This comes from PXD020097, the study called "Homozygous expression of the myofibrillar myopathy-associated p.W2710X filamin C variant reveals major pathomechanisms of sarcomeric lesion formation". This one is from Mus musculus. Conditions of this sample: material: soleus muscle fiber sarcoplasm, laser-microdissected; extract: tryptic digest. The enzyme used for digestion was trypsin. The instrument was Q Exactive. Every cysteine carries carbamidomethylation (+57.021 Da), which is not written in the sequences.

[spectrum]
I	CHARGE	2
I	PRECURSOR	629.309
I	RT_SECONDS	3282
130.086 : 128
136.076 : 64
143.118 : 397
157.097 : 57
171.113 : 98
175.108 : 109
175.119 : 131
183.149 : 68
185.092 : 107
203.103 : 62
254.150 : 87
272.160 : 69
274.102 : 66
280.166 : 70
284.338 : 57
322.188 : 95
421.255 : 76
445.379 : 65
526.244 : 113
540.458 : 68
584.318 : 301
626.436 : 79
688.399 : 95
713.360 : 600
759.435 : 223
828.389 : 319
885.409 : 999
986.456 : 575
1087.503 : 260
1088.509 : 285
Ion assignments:
136.076 → imm Y
143.118 → a2
171.113 → b2
175.108 → int(TT-CO)
175.119 → y1
185.092 → int(TT-H2O)
203.103 → int(TT)
254.150 → b3-H2O
272.160 → b3
274.102 → int(TGD)
322.188 → y2
421.255 → y3
584.318 → y4
713.360 → y5
828.389 → y6
885.409 → y7
986.456 → y8
1087.503 → y9
1088.509 → y9 M+1
Best candidate: GLTTGDEYVFR
ID confidence: almost certain
Modified residues: none
Explained intensity: 82%
Bonds covered: 9 of 10
Cleavage: one end was not made by the enzyme
Order not shown by the fragments: G1-L2